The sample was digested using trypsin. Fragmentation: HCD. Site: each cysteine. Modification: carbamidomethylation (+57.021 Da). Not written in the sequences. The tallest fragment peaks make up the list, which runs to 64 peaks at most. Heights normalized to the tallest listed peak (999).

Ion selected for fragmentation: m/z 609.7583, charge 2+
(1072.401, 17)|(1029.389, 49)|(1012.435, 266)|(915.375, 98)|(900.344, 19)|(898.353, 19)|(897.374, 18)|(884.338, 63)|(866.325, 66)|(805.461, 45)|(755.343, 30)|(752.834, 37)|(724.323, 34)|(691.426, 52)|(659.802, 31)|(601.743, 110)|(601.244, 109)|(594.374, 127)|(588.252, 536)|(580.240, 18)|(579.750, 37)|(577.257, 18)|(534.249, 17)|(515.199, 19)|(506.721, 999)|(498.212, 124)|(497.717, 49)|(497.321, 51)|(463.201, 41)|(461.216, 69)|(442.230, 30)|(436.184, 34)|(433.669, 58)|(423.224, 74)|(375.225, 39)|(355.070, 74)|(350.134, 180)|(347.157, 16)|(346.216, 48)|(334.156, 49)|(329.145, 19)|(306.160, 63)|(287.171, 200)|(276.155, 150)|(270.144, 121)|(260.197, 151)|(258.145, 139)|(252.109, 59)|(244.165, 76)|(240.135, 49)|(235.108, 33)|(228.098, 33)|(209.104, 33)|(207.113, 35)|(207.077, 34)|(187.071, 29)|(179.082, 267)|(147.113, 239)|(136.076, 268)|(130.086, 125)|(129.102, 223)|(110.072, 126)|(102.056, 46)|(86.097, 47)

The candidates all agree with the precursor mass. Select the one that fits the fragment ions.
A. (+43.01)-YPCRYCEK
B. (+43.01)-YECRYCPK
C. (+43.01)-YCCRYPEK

A, namely (+43.01)-YPCRYCEK.

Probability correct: 0.99
Assignments:
m/z 102.06: imm E
m/z 129.10: y1-H2O
m/z 130.09: y1-NH3
m/z 136.08: imm Y
m/z 147.11: y1
m/z 179.08: a1
m/z 207.08: b1
m/z 258.15: y2-H2O
m/z 276.16: y2
m/z 436.18: y3
m/z 497.72: y7-H2O++
m/z 498.21: y7-NH3++
m/z 506.72: y7++
m/z 577.26: internal PCRY
m/z 601.24: parent-NH3++
m/z 601.74: parent-NH3++ isotope
m/z 755.34: y5
m/z 866.33: internal PCRYCE
m/z 897.37: y6-H2O
m/z 898.35: y6-NH3
m/z 915.38: y6
m/z 1012.44: y7
m/z 1072.40: b7